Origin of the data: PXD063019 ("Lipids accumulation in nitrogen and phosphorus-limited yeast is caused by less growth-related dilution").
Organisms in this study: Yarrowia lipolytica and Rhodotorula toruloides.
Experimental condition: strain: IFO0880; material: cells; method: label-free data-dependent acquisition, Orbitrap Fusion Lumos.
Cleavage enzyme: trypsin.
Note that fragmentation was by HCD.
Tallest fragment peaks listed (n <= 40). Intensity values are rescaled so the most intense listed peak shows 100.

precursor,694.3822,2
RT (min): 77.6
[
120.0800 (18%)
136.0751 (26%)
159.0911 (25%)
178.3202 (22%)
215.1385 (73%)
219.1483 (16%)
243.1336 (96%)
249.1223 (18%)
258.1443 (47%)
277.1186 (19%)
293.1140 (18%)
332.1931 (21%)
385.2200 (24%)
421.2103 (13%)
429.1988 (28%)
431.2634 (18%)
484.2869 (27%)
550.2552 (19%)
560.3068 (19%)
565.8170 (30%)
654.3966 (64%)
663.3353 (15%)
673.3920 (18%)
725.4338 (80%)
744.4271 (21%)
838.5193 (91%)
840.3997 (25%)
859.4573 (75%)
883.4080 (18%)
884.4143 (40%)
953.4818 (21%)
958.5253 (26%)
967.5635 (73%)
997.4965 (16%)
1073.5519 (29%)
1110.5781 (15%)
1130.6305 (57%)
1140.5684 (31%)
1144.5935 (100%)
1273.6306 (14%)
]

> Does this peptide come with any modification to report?
No, none.

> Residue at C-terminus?
Lysine (K).

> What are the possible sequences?
SGLYELAGIVTHK
Match confidence: 0.99

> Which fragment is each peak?
385.2200  y3
484.2869  y4
654.3966  y6
725.4338  y7
838.5193  y8
967.5635  y9
1130.6305  y10
565.8170  y10(2+)
258.1443  b3
421.2103  b4
550.2552  b5
663.3353  b6
215.1385  internal-EL-CO
243.1336  internal-EL
293.1140  internal-YE
136.0751  imm Y

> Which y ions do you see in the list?
y3, y4, y6, y7, y8, y9 and y10.

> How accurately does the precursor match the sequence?
The m/z should be 694.3826 in theory, so the error is -0.6 ppm.

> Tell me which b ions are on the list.
b3, b4, b5 and b6.